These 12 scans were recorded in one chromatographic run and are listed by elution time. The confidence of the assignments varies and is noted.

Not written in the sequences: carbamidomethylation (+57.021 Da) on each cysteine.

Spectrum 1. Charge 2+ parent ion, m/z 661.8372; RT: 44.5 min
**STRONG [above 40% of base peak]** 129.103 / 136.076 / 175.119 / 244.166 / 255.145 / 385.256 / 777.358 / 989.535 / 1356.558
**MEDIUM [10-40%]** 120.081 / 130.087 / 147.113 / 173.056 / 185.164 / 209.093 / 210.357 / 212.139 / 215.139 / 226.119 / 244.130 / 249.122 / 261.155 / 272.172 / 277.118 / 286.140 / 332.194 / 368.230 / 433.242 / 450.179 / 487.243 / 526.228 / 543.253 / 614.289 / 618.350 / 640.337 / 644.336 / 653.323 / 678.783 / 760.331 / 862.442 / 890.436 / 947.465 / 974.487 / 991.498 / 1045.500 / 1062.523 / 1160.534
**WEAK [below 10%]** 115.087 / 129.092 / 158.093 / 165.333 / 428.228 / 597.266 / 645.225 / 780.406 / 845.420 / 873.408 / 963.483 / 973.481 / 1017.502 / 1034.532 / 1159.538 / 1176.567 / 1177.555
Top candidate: [Carbamyl]-RLDDAYITANK 0.65
Peak labels:
- 147.113: y1
- 261.155: y2
- 332.194: y3
- 433.242: y4
- 428.228: b3
- 543.253: b4
- 614.289: b5
- 777.358: b6
- 890.436: b7
- 1062.523: b9
- 1176.567: b10
- 129.103: y1-H2O
- 130.087: y1-NH3
- 244.130: y2-NH3
- 526.228: b4-NH3
- 597.266: b5-NH3
- 760.331: b6-NH3
- 873.408: b7-NH3
- 973.481: b8-H2O
- 487.243: b8-H2O(2+)
- 1045.500: b9-NH3
- 1159.538: b10-NH3
- 862.442: a7
- 1034.532: a9
- 653.323: p-NH3(2+)
- 136.076: imm(Y)

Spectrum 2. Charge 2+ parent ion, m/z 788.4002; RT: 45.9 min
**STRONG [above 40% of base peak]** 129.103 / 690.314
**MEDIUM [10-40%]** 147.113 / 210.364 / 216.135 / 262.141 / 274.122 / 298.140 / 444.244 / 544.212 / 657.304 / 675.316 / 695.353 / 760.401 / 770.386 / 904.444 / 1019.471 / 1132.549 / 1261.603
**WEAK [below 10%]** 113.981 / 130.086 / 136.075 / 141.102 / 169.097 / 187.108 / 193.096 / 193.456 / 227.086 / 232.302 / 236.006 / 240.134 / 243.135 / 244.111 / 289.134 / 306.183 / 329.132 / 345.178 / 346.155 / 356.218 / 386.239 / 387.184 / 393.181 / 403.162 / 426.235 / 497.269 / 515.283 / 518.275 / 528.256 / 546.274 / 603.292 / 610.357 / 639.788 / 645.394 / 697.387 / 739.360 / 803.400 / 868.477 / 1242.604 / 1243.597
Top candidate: VSKELDTLPAEMDK 0.99
Backbone bonds with an ion: 10 of 13
Specificity: one end was not made by the enzyme
Peak labels:
- 147.113: y1
- 262.141: y2
- 393.181: y3
- 690.314: y6
- 803.400: y7
- 904.444: y8
- 1019.471: y9
- 1132.549: y10
- 1261.603: y11
- 695.353: y12(2+)
- 187.108: b2
- 444.244: b4
- 129.103: y1-H2O
- 130.086: y1-NH3
- 1243.597: y11-H2O
- 169.097: b2-H2O
- 426.235: b4-H2O
- 868.477: b8-H2O
- 216.135: internal-SK
- 243.135: internal-EL
- 298.140: internal-PAE
- 345.178: internal-SKE
- 544.212: internal-PAEMD

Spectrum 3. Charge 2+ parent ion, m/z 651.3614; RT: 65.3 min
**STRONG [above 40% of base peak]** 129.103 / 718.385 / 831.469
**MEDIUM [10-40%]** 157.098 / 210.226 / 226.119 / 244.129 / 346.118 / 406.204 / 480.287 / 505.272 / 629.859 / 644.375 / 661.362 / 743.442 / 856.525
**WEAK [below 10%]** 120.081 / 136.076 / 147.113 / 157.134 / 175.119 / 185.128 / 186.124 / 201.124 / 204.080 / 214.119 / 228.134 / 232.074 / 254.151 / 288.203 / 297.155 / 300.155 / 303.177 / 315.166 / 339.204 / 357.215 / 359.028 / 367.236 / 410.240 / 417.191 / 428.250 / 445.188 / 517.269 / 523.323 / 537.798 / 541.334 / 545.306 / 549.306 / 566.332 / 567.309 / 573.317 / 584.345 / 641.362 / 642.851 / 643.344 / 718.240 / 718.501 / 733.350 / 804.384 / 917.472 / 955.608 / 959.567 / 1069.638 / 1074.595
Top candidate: [Carbamyl]-LADKLGGVVGSSR 0.85
Backbone bonds with an ion: 9 of 12
Peak labels:
- 175.119: y1
- 406.204: y4
- 505.272: y5
- 661.362: y7
- 718.385: y8
- 831.469: y9
- 959.567: y10
- 480.287: y10(2+)
- 1074.595: y11
- 537.798: y11(2+)
- 573.317: y12(2+)
- 157.098: b1
- 228.134: b2
- 584.345: b5
- 641.362: b6
- 566.332: b5-H2O
- 567.309: b5-NH3
- 129.103: a1
- 315.166: a3
- 642.851: p-NH3(2+)
- 214.119: internal-GGV
- 244.129: internal-DK
- 357.215: internal-DKL
- 428.250: internal-ADKL

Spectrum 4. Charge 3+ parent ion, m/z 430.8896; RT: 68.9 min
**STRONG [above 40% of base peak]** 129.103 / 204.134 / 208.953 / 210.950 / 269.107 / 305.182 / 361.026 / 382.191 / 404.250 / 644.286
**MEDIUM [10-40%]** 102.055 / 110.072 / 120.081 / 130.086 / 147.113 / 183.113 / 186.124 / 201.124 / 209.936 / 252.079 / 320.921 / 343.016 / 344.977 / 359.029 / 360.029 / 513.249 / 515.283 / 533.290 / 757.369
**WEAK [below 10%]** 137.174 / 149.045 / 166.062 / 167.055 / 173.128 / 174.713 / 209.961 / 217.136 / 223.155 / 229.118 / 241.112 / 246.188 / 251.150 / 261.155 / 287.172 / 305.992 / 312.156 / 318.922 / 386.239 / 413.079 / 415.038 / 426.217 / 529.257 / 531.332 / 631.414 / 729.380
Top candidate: MHLFDIEVTGK via the M+1 peak 0.99
Backbone bonds with an ion: 9 of 10
Peak labels:
- 147.113: y1
- 204.134: y2
- 305.182: y3
- 404.250: y4
- 533.290: y5
- 269.107: b2
- 382.191: b3
- 529.257: b4
- 644.286: b5
- 757.369: b6
- 129.103: y1-H2O
- 130.086: y1-NH3
- 186.124: y2-H2O
- 287.172: y3-H2O
- 386.239: y4-H2O
- 515.283: y5-H2O
- 241.112: a2
- 729.380: a6
- 173.128: internal-VT-CO
- 183.113: internal-VT-H2O
- 201.124: internal-VT
- 223.155: internal-HL-CO
- 229.118: internal-DI
- 251.150: internal-HL
- 513.249: internal-HLFD
- 102.055: imm(E)
- 110.072: imm(H)
- 120.081: imm(F)

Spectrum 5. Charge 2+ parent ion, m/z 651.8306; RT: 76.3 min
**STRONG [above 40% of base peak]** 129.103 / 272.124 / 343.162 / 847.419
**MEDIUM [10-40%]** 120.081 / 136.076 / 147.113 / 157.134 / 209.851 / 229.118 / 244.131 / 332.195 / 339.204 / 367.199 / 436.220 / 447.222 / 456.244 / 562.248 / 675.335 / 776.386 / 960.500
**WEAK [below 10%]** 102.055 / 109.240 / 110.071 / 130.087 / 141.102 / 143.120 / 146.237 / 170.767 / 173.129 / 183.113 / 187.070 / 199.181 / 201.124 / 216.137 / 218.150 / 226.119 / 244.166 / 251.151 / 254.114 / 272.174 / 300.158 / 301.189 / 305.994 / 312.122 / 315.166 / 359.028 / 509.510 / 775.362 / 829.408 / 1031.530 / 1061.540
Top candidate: [Carbamyl]-DLAIATLDDNAK 0.85
Backbone bonds with an ion: 10 of 11
Peak labels:
- 147.113: y1
- 218.150: y2
- 332.195: y3
- 447.222: y4
- 562.248: y5
- 675.335: y6
- 776.386: y7
- 847.419: y8
- 960.500: y9
- 1031.530: y10
- 272.124: b2
- 343.162: b3
- 456.244: b4
- 129.103: y1-H2O
- 130.087: y1-NH3
- 201.124: y2-NH3
- 829.408: y8-H2O
- 254.114: b2-H2O
- 244.131: a2
- 315.166: a3
- 229.118: internal-LD

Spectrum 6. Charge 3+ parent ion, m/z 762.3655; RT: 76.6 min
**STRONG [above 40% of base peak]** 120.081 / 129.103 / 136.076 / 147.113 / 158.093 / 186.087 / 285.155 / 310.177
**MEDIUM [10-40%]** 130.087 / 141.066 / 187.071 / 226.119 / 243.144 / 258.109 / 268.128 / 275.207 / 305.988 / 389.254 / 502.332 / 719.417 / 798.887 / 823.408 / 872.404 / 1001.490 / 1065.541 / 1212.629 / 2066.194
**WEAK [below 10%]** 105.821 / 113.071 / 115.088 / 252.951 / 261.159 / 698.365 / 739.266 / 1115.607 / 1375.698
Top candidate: NAVGEAFGYYFNKDGEIVYK via the M+1 peak 0.50; NAVGEAFGYYFN[Deamidated]KDGEIVYK 0.35
Peak labels (best match):
- 147.113: y1
- 310.177: y2
- 1212.629: y10
- 1375.698: y11
- 186.087: b2
- 285.155: b3
- 129.103: y1-H2O
- 130.087: y1-NH3
- 268.128: b3-NH3
- 158.093: a2
- 187.071: internal-GE
- 243.144: internal-NK
- 258.109: internal-GEA
- 120.081: imm(F)
- 136.076: imm(Y)

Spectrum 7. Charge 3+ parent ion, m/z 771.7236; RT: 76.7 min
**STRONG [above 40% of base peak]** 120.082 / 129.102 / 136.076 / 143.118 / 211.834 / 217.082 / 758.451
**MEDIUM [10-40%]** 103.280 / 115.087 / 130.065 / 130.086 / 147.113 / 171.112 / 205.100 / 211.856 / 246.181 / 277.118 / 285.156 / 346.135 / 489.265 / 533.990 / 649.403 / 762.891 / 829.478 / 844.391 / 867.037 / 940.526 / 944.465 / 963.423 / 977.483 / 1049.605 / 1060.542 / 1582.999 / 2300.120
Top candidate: GINPDECVAAGASIQAGVLAGDVK via the M+1 peak 0.90
Backbone bonds with an ion: 7 of 23
Peak labels:
- 147.113: y1
- 246.181: y2
- 489.265: y5
- 758.451: y8
- 829.478: y9
- 171.112: b2
- 285.156: b3
- 129.102: y1-H2O
- 130.086: y1-NH3
- 143.118: a2

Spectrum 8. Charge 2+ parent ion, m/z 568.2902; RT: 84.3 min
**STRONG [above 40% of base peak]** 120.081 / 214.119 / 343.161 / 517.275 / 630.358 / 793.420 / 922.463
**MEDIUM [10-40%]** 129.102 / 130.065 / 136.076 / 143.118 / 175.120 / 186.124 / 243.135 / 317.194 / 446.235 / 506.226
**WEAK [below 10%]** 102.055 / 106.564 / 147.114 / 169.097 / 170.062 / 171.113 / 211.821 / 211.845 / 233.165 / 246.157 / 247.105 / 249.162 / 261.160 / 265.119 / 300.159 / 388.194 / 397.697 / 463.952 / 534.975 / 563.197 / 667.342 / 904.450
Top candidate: [Carbamyl]-GIEYLAEAAR 0.85
Backbone bonds with an ion: 8 of 9
Peak labels:
- 175.120: y1
- 246.157: y2
- 317.194: y3
- 446.235: y4
- 517.275: y5
- 630.358: y6
- 793.420: y7
- 922.463: y8
- 214.119: b2
- 343.161: b3
- 506.226: b4
- 904.450: y8-H2O
- 186.124: a2
- 243.135: internal-IE
- 102.055: imm(E)
- 136.076: imm(Y)

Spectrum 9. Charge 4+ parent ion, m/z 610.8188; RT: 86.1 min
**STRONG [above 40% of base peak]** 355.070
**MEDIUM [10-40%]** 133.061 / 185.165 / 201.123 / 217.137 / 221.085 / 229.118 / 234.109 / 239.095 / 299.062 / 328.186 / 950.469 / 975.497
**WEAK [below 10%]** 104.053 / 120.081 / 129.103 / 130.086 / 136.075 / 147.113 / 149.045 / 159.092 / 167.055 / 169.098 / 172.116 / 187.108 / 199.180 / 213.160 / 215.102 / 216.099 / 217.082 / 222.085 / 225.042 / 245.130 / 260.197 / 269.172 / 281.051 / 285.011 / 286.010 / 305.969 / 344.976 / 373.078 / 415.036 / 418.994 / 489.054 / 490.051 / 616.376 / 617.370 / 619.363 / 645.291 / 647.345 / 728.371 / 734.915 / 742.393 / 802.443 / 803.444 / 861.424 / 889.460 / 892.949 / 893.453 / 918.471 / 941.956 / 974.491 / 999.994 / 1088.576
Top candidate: LVDLVDSDDTEHVEEKIEILK via the M+1 peak 0.90
Backbone bonds with an ion: 9 of 20
Peak labels:
- 147.113: y1
- 260.197: y2
- 619.363: y10(2+)
- 892.949: y15(2+)
- 950.469: y16(2+)
- 999.994: y17(2+)
- 213.160: b2
- 328.186: b3
- 742.393: b7
- 129.103: y1-H2O
- 130.086: y1-NH3
- 941.956: y16-NH3(2+)
- 185.165: a2
- 893.453: y15(2+)+i

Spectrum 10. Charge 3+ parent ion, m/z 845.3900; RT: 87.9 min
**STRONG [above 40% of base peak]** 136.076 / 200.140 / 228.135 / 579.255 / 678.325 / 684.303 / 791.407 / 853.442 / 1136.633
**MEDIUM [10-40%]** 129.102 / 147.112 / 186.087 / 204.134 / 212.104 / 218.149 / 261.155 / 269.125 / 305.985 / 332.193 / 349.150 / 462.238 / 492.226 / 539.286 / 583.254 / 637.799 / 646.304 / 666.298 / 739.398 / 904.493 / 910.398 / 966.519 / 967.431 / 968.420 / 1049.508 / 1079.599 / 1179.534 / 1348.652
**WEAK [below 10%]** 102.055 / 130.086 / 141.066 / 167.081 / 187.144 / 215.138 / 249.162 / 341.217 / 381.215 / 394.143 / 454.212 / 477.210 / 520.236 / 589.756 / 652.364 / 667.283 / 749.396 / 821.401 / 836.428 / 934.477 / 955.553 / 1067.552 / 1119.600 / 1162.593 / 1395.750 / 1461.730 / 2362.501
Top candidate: GQYILNMDSEEEGYLLVSCAGGK via the M+1 peak 0.85; GQYILN[Deamidated]MDSEEEGYLLVSCAGGK 0.10
Backbone bonds with an ion: 13 of 22
Peak labels (best match):
- 147.112: y1
- 204.134: y2
- 261.155: y3
- 332.193: y4
- 492.226: y5
- 579.255: y6
- 678.325: y7
- 791.407: y8
- 904.493: y9
- 1067.552: y10
- 186.087: b2
- 349.150: b3
- 462.238: b4
- 129.102: y1-H2O
- 130.086: y1-NH3
- 341.217: internal-ILN
- 102.055: imm(E)
- 136.076: imm(Y)

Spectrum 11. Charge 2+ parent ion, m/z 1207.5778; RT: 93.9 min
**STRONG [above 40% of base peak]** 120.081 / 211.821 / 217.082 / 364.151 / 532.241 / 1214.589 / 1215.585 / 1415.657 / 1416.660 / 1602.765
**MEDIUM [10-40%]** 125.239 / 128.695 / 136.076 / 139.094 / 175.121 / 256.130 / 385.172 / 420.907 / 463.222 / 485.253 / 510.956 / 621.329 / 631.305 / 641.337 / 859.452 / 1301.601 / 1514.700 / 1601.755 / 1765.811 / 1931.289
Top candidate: SEFVSVYSVNSPEEFAGVFYR via the M+1 peak 0.85; SEFVSVYSVN[Deamidated]SPEEFAGVFYR 0.10
Backbone bonds with an ion: 12 of 20
Peak labels (best match):
- 175.121: y1
- 485.253: y3
- 641.337: y5
- 859.452: y7
- 1214.589: y10
- 1301.601: y11
- 1415.657: y12
- 1514.700: y13
- 1601.755: y14
- 217.082: b2
- 364.151: b3
- 463.222: b4
- 532.241: b5-H2O
- 631.305: b6-H2O
- 120.081: imm(F)
- 136.076: imm(Y)
- 1215.585: y10+i
- 1416.660: y12+i
- 1602.765: y14+i

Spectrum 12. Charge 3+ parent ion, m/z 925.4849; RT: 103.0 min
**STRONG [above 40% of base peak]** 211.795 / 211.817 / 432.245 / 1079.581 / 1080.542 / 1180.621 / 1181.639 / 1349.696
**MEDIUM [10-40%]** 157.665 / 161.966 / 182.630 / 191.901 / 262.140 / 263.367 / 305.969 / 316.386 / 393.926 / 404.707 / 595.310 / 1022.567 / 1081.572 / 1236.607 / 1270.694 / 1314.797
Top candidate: TPPELAADIGDVGIIMTGGGSLLYGLDK via the M+1 peak 0.90
Backbone bonds with an ion: 7 of 27
Peak labels:
- 262.140: y2
- 432.245: y4
- 595.310: y5
- 1079.581: y11
- 1180.621: y12
- 1236.607: b13
- 1349.696: b14

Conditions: Species of origin: Clostridioides difficile 630. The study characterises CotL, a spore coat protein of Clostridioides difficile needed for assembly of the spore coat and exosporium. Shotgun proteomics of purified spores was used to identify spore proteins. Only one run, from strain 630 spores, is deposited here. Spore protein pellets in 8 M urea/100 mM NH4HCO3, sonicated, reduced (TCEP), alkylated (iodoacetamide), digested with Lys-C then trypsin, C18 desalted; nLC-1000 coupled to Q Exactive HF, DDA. Sample details: strain: 630; material: spores; extract: total spore proteins, urea 8 M. Cleaved with trypsin. Precursors were fragmented using HCD; instrument: Q Exactive HF.